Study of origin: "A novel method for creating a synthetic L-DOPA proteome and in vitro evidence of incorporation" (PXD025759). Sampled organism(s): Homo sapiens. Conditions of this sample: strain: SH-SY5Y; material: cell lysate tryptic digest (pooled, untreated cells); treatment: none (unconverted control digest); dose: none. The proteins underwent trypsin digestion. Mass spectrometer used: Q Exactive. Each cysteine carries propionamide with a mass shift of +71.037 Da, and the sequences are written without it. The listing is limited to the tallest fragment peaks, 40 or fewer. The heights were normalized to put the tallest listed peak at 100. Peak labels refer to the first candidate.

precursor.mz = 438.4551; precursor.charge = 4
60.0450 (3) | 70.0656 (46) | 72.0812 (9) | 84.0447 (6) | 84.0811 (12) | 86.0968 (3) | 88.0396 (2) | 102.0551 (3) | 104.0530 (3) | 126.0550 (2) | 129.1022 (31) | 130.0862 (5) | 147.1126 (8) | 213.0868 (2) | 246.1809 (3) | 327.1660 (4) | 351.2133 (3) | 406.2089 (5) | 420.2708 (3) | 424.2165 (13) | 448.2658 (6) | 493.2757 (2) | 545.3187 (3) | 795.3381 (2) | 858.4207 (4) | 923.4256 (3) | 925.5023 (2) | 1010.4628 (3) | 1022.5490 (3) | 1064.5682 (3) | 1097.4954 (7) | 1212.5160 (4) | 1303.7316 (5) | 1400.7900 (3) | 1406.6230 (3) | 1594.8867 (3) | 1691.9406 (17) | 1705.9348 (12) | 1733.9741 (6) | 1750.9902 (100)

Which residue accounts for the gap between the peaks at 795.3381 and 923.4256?
Observed 128.0875, residue mass 128.0950, matched to lysine (K).

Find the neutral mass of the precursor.
From (m/z − 1.00728) × 4 we get 1749.791 Da.

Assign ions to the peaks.
147.11: y1 +K | 246.18: y2 +V | 795.34: y6 | 923.43: y7 +K | 1010.46: y8 +S | 1097.50: y9 +S | 1212.52: y10 +D | 1406.62: y12 +PP | 129.10: y1-H2O | 130.09: y1-NH3 | 327.17: b3-H2O | 424.22: b4-H2O | 102.06: a1 | 60.05: Imm-S | 70.07: Imm-P | 72.08: Imm-V | 84.04: Imm-E-H2O | 84.08: Imm-K-NH3 | 88.04: Imm-D | 104.05: Imm-M

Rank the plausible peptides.
ESKPPDSSKDECMVK
Probability: 0.99

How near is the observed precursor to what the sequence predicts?
The mass error is 0.0 ppm, as the calculated m/z is 438.4551.

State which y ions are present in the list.
y1, y2, y6, y7, y8, y9, y10 and y12.

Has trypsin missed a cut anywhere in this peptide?
Cleavage did not occur after K9; the total is 1.

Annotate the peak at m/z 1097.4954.
Assignment for m/z 1097.4954: y9, i.e. the last 9 residues (SSKDECMVK), charge 1+.